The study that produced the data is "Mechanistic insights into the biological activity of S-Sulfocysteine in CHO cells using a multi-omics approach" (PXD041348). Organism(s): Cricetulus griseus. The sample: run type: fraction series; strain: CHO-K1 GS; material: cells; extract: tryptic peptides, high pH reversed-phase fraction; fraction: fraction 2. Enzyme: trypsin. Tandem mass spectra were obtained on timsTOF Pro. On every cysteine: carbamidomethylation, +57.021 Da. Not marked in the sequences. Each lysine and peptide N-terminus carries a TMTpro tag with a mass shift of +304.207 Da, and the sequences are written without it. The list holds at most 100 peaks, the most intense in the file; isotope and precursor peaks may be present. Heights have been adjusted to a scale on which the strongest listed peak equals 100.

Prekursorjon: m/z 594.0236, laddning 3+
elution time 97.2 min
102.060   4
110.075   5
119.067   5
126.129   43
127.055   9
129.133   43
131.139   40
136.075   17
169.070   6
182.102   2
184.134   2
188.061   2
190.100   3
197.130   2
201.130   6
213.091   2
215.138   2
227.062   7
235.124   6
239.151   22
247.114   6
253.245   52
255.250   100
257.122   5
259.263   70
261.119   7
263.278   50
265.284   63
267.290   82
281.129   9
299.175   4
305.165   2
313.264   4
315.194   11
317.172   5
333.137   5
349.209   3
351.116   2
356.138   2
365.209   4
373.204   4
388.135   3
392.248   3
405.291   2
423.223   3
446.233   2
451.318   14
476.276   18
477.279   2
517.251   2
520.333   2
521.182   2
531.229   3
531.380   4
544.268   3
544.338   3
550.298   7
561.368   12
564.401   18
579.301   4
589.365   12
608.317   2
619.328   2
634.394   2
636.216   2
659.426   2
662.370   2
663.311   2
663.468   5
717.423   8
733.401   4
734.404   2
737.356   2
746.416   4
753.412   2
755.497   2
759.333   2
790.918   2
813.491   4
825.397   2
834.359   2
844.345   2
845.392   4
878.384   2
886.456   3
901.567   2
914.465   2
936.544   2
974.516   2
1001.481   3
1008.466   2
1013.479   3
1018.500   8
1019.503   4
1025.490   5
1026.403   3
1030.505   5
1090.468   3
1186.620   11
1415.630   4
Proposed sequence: GNIQEGDVVLK (leaning)
Observed mass: 1779.049 Da
Fragment matches: y1 +K at 451.318, y2 +L at 564.401, y3 +V at 663.468, b2 +GN at 476.276, b3 +I at 589.365, b4 +Q at 717.423, b7 +EGD at 1018.500, b6-NH3 at 886.456, b7-NH3 at 1001.481, a3 at 561.368, reporter at 126.129, reporter at 129.133, reporter at 131.139, b2 isotope at 477.279, b7 isotope at 1019.503